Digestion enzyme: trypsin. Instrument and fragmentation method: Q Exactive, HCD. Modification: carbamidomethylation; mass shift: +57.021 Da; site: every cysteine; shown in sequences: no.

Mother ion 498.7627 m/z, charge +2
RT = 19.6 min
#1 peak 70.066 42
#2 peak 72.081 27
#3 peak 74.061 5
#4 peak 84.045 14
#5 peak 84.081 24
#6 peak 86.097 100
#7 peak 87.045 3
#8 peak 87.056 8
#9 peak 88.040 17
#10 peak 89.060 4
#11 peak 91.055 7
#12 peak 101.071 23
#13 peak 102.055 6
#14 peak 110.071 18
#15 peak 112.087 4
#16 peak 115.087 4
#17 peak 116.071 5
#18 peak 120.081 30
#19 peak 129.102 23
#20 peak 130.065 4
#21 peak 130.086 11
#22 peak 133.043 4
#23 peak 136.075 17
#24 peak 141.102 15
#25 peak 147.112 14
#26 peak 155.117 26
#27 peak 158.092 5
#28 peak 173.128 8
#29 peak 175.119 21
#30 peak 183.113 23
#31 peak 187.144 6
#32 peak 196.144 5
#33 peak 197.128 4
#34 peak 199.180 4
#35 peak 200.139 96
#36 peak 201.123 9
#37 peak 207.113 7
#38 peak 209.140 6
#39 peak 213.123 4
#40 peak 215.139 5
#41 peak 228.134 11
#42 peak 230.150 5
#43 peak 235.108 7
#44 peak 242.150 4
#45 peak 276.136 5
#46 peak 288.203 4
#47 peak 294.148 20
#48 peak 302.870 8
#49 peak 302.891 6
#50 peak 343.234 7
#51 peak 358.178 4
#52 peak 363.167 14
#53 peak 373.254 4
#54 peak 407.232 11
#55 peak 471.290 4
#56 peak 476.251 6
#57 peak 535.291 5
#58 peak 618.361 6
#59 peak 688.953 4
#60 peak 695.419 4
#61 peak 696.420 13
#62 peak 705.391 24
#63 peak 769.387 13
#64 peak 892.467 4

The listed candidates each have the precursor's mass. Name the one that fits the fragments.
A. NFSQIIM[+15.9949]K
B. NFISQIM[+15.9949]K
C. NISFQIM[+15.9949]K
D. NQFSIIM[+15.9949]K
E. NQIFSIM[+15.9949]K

Choice C, NISFQIM[+15.9949]K. Matched fragment ions of the b and y series: 3 for A, 4 for B, 6 for C, 3 for D and 3 for E.

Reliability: very strong, 99%
What each peak is: 84.05 -> imm. Q-NH3; 84.08 -> imm. K-NH3; 86.10 -> imm. L/I; 87.06 -> a1; 101.07 -> imm. Q; 120.08 -> imm. F; 129.10 -> y1-H2O; 130.09 -> y1-NH3; 147.11 -> y1; 200.14 -> a2; 228.13 -> b2; 230.15 -> y2-CH4SO; 276.14 -> y2-H2O; 294.15 -> y2; 343.23 -> y3-CH4SO; 363.17 -> internal SFQ; 407.23 -> y3; 471.29 -> y4-CH4SO; 476.25 -> internal ISFQ; 535.29 -> y4; 618.36 -> y5-CH4SO; 705.39 -> y6-CH4SO; 769.39 -> y6